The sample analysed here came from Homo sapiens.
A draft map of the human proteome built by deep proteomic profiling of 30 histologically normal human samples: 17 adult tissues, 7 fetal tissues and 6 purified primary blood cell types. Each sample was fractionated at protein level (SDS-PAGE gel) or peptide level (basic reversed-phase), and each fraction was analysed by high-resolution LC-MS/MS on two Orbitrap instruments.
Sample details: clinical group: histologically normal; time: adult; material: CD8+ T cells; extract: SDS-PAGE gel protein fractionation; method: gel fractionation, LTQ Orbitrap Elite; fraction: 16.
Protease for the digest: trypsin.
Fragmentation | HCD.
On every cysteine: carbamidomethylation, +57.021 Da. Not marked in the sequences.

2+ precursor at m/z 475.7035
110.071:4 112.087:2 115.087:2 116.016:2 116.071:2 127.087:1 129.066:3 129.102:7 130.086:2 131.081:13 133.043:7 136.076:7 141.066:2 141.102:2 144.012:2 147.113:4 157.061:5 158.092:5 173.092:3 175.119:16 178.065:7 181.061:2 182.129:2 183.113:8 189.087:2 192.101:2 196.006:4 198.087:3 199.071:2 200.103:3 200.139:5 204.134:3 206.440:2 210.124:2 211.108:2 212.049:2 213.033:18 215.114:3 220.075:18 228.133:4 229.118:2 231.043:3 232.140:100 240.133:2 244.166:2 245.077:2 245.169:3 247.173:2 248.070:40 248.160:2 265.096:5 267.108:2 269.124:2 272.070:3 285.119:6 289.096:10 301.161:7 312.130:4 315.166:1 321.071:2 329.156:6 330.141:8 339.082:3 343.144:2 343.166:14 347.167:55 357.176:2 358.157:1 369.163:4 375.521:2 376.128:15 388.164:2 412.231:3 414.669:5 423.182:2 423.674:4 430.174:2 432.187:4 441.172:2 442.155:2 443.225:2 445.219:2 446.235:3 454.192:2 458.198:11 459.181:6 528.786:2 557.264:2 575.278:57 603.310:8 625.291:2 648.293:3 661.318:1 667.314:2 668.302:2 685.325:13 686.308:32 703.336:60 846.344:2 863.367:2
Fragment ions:
ion	m/z
y1 +R	175.119
y2 +G	232.140
y3 +N[Deamidated]	347.167
y5 +VE	575.278
y6 +Q	703.336
y7 +C	863.367
y7^2+	432.187
b2 +SC	248.070
b3 +Q	376.128
y1-NH3	158.092
y2-NH3	215.114
y3-H2O	329.156
y3-NH3	330.141
y4-H2O	458.198
y4-NH3	459.181
y5-H2O	557.264
y6-H2O	685.325
y6-NH3	686.308
y6-H2O^2+	343.166
y7-NH3	846.344
y7-H2O^2+	423.182
y7-NH3^2+	423.674
a2	220.075
internal QV-CO	200.139
internal VE-H2O	211.108
internal QV	228.133
internal VE	229.118
internal EN[Deamidated]	245.077
internal CQ	289.096
internal QVE	357.176
internal CQV	388.164
imm R-NH3	112.087
imm C(cam)	133.043
Match: SCQVEN[Deamidated]GR
Assignment confidence: almost certain
PTMs: deamidation on N6
Formula: C35H59N13O16S
Theoretical neutral mass: 949.3923 Da
Precursor mass error: +0.1 ppm
Matched intensity: 70%
Bonds covered: 6 of 7